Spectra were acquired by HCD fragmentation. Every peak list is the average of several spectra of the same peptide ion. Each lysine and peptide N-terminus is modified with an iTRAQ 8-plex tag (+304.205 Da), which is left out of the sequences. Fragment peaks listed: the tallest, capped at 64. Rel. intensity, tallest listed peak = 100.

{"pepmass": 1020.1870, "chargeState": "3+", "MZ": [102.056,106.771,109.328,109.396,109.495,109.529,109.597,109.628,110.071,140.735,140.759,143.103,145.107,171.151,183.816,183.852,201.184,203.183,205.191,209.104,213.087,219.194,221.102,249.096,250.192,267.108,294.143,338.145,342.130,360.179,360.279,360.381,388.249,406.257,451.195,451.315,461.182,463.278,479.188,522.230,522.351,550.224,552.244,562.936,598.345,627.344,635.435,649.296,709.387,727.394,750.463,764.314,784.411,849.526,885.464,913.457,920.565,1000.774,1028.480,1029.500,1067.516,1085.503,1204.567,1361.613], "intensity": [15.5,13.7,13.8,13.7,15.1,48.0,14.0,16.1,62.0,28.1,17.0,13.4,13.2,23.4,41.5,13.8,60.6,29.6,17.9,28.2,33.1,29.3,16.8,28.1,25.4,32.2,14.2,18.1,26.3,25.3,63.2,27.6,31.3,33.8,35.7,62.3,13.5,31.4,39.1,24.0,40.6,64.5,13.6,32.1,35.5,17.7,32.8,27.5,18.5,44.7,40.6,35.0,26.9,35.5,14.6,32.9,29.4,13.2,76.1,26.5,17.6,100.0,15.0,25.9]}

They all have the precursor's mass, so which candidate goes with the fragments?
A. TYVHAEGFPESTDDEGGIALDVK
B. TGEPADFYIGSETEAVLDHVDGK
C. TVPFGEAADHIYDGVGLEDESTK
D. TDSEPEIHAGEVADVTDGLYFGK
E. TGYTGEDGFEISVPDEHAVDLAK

Chosen: E (TGYTGEDGFEISVPDEHAVDLAK).

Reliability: very strong
Peak annotations:
| m/z | ion |
|---|---|
| 102.056 | E immonium |
| 110.071 | H immonium |
| 338.145 | int EHA |
| 342.130 | int PDE |
| 406.257 | b1 |
| 451.315 | y1 |
| 463.278 | b2 |
| 479.188 | int PDEH |
| 522.351 | y2 |
| 550.224 | int PDEHA |
| 598.345 | a3 |
| 635.435 | y3 |
| 649.296 | int PDEHAV |
| 709.387 | b4-H2O |
| 727.394 | b4 |
| 750.463 | y4 |
| 784.411 | b5 |
| 849.526 | y5 |
| 885.464 | a6 |
| 913.457 | b6 |
| 920.565 | y6 |
| 1028.480 | b7 |
| 1029.500 | b7+i |
| 1085.503 | b8 |
| 1361.613 | b10 |